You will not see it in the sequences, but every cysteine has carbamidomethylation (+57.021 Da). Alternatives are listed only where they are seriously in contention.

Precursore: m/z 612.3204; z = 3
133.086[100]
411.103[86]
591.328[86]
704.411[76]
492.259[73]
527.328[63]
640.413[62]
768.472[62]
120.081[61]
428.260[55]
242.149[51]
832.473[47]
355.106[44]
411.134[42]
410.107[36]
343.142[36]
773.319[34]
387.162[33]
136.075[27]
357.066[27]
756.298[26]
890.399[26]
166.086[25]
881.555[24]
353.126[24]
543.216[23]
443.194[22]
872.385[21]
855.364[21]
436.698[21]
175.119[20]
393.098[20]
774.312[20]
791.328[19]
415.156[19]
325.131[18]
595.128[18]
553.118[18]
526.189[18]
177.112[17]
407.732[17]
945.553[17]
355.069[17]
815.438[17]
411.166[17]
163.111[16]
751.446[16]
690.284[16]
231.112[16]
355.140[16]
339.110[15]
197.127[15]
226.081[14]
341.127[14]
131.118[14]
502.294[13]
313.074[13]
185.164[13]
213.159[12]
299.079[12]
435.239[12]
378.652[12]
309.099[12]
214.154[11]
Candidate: QNDGQFTVIQLVGM[Oxidation]LR, probability 0.99
PTMs: oxidation on M14 | Chemical formula: C79H131N23O25S | Calculated mass: 1833.9407 Da | Share of listed intensity explained: 48% | Bonds covered: 11 of 15 | Observed mass: 1833.939 Da | Order taken from the database: Q1-G4, M14-L15
Peak labels:
591.328: y5+
704.411: y6+
492.259: y4+
527.328: y5-CH4SO+
640.413: y6-CH4SO+
768.472: y7-CH4SO+
120.081: immonium F
428.260: y4-CH4SO+
832.473: y7+
773.319: b7-H2O+
387.162: a4+
890.399: b8+
881.555: y8-CH4SO+
543.216: b5+
872.385: b8-H2O+
175.119: y1+
791.328: b7+
415.156: b4+
526.189: b5-NH3+
945.553: y8+
815.438: y7-NH3+
690.284: b6+
226.081: b2-NH3+
435.239: y3+

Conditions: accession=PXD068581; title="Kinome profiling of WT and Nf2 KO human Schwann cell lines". The material is from Homo sapiens. Experimental condition: strain: hTERT ipn02.3 2lambda Schwann cell line; material: cultured Schwann cells; genotype: NF2 knockout; clone: NF2 knockout clone 3; medium: DMEM with 10% fetal bovine serum; extract: multiplexed kinase inhibitor bead (MIB) enrichment. Proteins were digested with trypsin. Note that the data were acquired on Q Exactive HF with HCD fragmentation.